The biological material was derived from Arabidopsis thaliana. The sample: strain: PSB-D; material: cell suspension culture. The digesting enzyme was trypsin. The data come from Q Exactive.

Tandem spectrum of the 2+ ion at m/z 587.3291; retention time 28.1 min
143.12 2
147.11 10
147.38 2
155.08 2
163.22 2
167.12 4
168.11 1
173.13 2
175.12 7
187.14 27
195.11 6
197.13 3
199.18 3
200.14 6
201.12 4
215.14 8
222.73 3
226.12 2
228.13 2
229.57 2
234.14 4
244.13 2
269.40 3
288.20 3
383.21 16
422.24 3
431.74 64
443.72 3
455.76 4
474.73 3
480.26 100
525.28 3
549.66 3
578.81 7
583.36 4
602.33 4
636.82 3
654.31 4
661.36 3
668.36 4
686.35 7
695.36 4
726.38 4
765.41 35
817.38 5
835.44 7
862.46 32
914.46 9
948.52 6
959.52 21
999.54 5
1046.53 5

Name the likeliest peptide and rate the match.
* TLPPPGTYLSK (prob. 99%)

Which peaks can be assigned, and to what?
147.11 is y1+; 155.08 is int. PG; 167.12 is int. PP-CO; 173.13 is int. LS-CO; 187.14 is a2+; 195.11 is int. PP; 197.13 is b2-H2O+; 201.12 is int. LS; 215.14 is b2+; 234.14 is y2+; 383.21 is y7++; 431.74 is y8++; 480.26 is y9++; 668.36 is y6+; 765.41 is y7+; 862.46 is y8+; 959.52 is y9+

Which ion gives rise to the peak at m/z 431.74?
mz=431.74; ion=y8++; description=the last 8 residues (PPGTYLSK), charge 2+

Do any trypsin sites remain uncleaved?
Zero.

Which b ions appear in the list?
b2.